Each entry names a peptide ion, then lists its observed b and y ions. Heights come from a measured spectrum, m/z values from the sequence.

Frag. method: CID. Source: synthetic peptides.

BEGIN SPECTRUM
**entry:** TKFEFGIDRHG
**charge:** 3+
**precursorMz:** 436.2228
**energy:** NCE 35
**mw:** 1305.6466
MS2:
185.103 , 50 y3^2+
213.098 , 20 y2
230.150 , 70 b2
242.617 , 20 y4^2+
299.159 , 30 y5^2+
327.670 , 40 y6^2+
369.199 , 40 y3
377.218 , 20 b3
401.204 , 280 y7^2+
465.725 , 40 y8^2+
484.226 , 180 y4
506.261 , 20 b4
539.259 , 999 y9^2+
547.785 , 40 b9^2+
597.310 , 50 y5
603.307 , 50 y10^2+
616.315 , 20 b10^2+
654.332 , 80 y6
710.351 , 60 b6
801.400 , 60 y7
END SPECTRUM

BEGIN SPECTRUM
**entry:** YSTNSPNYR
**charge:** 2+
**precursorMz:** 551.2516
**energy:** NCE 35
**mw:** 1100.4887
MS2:
175.119 , 94 y1
251.103 , 343 b2
338.182 , 94 y2
352.150 , 62 b3
375.680 , 94 y6^2+
426.204 , 437 y7^2+
452.225 , 125 y3
466.193 , 219 b4
469.720 , 94 y8^2+
636.310 , 905 y5
750.353 , 562 y6
851.401 , 999 y7
927.384 , 62 b8
938.433 , 187 y8
END SPECTRUM

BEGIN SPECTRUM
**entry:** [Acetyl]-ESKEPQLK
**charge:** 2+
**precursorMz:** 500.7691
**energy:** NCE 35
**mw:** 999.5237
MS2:
147.113 , 20 y1
260.197 , 60 y2
371.727 , 40 y6^2+
387.187 , 30 b3
388.255 , 10 y3
415.243 , 999 y7^2+
485.308 , 330 y4
516.230 , 80 b4
613.283 , 20 b5
614.351 , 180 y5
741.341 , 80 b6
742.446 , 50 y6
829.478 , 90 y7
854.425 , 80 b7
END SPECTRUM